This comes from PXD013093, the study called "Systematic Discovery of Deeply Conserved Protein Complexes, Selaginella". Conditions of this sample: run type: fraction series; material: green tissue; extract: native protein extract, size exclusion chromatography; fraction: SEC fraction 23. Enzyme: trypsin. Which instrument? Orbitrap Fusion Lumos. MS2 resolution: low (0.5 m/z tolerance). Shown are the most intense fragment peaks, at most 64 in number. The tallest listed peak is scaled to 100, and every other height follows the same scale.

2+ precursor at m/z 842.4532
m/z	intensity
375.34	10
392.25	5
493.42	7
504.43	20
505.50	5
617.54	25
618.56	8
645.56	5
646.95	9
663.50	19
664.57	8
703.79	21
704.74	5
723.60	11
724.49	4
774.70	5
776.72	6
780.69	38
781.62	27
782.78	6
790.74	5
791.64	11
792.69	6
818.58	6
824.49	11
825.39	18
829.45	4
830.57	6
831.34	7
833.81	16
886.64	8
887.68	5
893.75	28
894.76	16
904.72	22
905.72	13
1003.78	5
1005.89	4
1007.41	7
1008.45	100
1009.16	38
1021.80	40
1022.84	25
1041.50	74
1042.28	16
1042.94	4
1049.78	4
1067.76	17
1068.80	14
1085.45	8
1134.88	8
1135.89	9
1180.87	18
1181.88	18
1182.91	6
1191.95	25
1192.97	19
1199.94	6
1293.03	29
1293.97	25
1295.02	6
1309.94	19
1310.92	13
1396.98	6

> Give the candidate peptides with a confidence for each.
DYITGLQLYLESLR, probability 99%

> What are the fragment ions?
375.34 [y3 or b3-NH3], 493.42 [b4], 504.43 [y4], 505.50 [y4 isotope], 617.54 [y5], 618.56 [y5 isotope], 645.56 [b6-H2O], 663.50 [b6], 664.57 [b6 isotope], 703.79 [y12++], 774.70 [b7-NH3], 780.69 [y6], 791.64 [b7], 792.69 [b7 isotope], 833.81 [parent-H2O++], 886.64 [b8-H2O], 893.75 [y7], 894.76 [y7 isotope], 904.72 [b8], 905.72 [b8 isotope], 1003.78 [y8-H2O], 1021.80 [y8], 1022.84 [y8 isotope], 1049.78 [b9-H2O], 1067.76 [b9], 1068.80 [b9 isotope], 1134.88 [y9], 1180.87 [b10], 1191.95 [y10], 1192.97 [y10 isotope], 1293.03 [y11], 1293.97 [y11 isotope], 1309.94 [b11], 1310.92 [b11 isotope], 1396.98 [b12]

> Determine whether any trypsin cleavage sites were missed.
It has none.